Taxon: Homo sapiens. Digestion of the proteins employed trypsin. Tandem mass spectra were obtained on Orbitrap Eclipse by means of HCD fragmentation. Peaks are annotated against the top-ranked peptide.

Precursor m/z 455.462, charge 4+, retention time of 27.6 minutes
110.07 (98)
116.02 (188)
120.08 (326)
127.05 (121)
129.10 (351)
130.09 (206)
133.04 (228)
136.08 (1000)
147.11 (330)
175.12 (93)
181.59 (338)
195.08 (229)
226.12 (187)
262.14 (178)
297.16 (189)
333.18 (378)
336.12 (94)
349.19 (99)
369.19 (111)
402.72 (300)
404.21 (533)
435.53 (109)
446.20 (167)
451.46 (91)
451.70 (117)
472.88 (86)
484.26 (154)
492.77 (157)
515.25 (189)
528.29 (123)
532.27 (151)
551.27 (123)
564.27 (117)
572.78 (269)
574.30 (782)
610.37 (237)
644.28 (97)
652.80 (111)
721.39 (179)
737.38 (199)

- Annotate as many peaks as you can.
  120.08: immonium F, 129.10: y(1)-H2O, 130.09: y(1)-NH3, 133.04: immonium C(cam), 136.08: immonium Y, 147.11: y(1), 262.14: y(2), 333.18: y(3), 404.21: y(4), 484.26: b(8)^2+, 515.25: y(5)-NH3, 532.27: y(5), 564.27: b(9)^2+, 644.28: b(10)^2+

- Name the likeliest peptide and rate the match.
  RYKAAFTEC[+57.0215]C[+57.0215]QAADK (prob. 0.99)

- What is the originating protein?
  Albumin (ALB, P02768), residues 184 to 198.

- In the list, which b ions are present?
  b8, b9 and b10.

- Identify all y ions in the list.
  y1, y2, y3, y4 and y5.

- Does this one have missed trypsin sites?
  Cleavage was missed after R1 and K3, for a total of 2.